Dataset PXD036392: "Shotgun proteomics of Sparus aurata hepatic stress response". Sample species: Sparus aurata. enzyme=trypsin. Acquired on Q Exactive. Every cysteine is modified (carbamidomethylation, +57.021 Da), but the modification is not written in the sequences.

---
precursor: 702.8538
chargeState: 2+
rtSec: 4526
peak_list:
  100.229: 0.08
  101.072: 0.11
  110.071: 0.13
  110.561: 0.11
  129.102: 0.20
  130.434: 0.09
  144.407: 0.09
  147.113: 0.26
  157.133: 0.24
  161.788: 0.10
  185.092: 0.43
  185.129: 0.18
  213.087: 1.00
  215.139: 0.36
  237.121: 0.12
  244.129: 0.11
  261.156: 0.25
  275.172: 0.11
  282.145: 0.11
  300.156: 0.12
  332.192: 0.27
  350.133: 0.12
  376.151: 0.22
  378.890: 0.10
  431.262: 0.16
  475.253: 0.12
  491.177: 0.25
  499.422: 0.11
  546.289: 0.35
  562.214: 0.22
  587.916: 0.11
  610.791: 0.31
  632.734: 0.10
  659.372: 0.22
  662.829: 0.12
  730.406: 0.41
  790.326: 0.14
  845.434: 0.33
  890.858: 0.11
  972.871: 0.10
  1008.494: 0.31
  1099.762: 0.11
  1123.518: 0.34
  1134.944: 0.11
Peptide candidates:
- LAPDYDALDVANK (confidence 99%)
Modified residues: none; Chemical formula: C62H97N15O22; Calculated monoisotopic mass: 1403.6933 Da; Intensity explained: 71%; Bonds covered: 11 of 12; From protein: Large ribosomal subunit protein uL23 (RPL23A, A0A671WM75); Residues: 139-151
Matched peaks: y1-H2O at 129.10 | y1 at 147.11 | a2 at 157.13 | internal PD-CO at 185.09 | b2 at 185.13 | internal PD at 213.09 | y2-NH3 at 244.13 | y2 at 261.16 | internal DAL at 300.16 | y3 at 332.19 | internal YDA at 350.13 | internal PDY at 376.15 | y4 at 431.26 | internal PDYD at 491.18 | y5 at 546.29 | internal PDYDA at 562.21 | y11++ at 610.79 | y6 at 659.37 | y7 at 730.41 | y8 at 845.43 | y9 at 1008.49 | y10 at 1123.52